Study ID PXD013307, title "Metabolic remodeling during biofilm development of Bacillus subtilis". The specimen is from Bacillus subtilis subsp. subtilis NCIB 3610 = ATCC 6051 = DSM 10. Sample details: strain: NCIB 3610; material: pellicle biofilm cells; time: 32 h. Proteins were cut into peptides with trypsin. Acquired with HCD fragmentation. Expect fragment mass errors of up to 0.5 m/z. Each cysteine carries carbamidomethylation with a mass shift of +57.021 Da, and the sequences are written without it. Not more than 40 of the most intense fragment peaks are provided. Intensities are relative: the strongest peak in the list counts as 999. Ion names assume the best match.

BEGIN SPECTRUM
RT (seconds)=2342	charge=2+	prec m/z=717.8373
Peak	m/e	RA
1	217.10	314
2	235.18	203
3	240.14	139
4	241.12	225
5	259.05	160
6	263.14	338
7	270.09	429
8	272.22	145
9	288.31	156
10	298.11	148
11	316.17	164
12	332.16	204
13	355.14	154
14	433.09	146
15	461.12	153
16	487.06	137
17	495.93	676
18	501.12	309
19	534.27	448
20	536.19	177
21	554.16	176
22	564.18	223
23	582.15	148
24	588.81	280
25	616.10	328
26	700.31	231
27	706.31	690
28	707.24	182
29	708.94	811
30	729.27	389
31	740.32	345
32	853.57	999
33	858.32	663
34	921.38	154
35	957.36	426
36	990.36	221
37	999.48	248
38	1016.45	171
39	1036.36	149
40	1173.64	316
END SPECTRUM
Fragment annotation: y4 (534.27), y6 (706.31), y7 (853.57), y8 (990.36), y8^2 (495.93), y10^2 (588.81), b2 (259.05), b3 (316.17), b5 (582.15), b6 (729.27), y2-18 (270.09), b2-18 (241.12), b3-18 (298.11), b5-18 (564.18), a5 (554.16), parent-18^2 (708.94), y6 iso1 (707.24)
Ranked matches: {"EEGEHFGDFVIR": "near certain, 99%"}
PTMs: none
Matched intensity: 53%
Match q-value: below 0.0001
Protein: Sulfite reductase [NADPH] hemoprotein beta-component (cysI, O32213)
Position in protein: 545-556
Species: Bacillus subtilis
Precursor neutral mass: 1433.660 Da